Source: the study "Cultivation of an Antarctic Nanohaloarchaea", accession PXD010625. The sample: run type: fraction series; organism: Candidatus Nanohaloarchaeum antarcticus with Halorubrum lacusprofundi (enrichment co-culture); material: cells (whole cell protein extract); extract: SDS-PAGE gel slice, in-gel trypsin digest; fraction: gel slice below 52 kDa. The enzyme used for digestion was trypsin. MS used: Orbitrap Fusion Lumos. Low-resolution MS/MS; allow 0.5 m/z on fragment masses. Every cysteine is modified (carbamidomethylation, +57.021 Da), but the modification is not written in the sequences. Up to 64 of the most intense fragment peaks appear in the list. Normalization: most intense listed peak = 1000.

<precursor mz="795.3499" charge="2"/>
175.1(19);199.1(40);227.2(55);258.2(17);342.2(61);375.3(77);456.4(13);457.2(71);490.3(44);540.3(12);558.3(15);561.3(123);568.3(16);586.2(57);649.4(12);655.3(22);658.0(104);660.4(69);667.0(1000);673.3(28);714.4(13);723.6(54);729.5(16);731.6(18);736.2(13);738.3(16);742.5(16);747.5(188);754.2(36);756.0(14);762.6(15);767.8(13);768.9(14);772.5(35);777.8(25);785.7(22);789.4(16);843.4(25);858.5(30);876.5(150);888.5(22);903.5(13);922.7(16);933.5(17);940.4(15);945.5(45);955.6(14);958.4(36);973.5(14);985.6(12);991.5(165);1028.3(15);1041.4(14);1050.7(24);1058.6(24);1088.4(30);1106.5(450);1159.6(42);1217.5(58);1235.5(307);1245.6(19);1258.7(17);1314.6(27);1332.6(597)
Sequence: SGLPEDDESVADAER
Confidence in the match: 99%
Modified residues: none; Elemental formula: C63H100N18O30; Explained intensity: 77%; Backbone bonds with an ion: 11 of 14; Neutral mass: 1588.685 Da
Fragment annotation: 375.3 is y3, 490.3 is y4, 561.3 is y5, 658.0 is y12-18^2+, 660.4 is y6, 667.0 is y12^2+, 714.4 is b7, 723.6 is y13^2+, 747.5 is y7, 843.4 is b8, 858.5 is y8-18, 876.5 is y8, 991.5 is y9, 1088.4 is y10-18, 1106.5 is y10, 1217.5 is y11-18, 1235.5 is y11, 1314.6 is y12-18, 1332.6 is y12